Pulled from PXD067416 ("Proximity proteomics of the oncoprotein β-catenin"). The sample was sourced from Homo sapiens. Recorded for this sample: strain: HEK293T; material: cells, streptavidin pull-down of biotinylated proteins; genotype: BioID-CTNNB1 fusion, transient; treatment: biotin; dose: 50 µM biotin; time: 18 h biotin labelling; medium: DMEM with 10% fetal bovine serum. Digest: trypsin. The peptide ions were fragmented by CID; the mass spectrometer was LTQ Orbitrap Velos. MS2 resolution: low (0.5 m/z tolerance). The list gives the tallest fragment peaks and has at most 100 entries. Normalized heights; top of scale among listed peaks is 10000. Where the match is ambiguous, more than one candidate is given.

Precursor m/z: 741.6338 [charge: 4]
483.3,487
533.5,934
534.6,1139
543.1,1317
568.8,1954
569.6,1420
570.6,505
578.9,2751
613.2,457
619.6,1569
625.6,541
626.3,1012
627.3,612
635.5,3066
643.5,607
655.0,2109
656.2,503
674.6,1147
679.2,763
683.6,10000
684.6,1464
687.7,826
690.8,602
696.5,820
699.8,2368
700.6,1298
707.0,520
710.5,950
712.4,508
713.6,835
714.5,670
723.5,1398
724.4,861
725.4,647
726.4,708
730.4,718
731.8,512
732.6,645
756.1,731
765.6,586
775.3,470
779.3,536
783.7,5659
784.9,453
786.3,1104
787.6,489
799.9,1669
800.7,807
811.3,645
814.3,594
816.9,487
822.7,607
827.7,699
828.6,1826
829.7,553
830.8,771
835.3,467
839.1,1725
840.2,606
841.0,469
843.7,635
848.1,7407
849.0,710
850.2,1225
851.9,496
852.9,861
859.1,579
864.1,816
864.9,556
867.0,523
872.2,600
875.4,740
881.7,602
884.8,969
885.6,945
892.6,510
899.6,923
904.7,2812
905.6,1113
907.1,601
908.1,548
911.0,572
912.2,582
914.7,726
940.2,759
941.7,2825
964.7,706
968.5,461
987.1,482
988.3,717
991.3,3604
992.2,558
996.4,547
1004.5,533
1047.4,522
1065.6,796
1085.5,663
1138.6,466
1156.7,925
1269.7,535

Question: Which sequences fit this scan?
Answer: ELAQDKEAAEAIEAEGATAPLTELLHSR
Reliability: 99%

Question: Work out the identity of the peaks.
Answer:
y9^2+: 533.5
y10^2+: 568.8
b11^2+: 578.9
y11^2+: 619.6
b12^2+: 635.5
y12^2+: 655.0
y13^2+: 683.6
b13^2+: 699.8
y15^2+: 783.7
b15^2+: 799.9
b7: 814.3
b16^2+: 828.6
y16-H2O^2+: 839.1
y16^2+: 848.1
b17^2+: 864.1
y17^2+: 904.7
y8: 968.5
y9: 1065.6
b10: 1085.5
b11: 1156.7
b12: 1269.7

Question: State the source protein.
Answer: Catenin beta-1 (CTNNB1, P35222), residues 620 to 647.

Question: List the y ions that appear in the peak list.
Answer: y8, y9, y10, y11, y12, y13, y15, y16 and y17.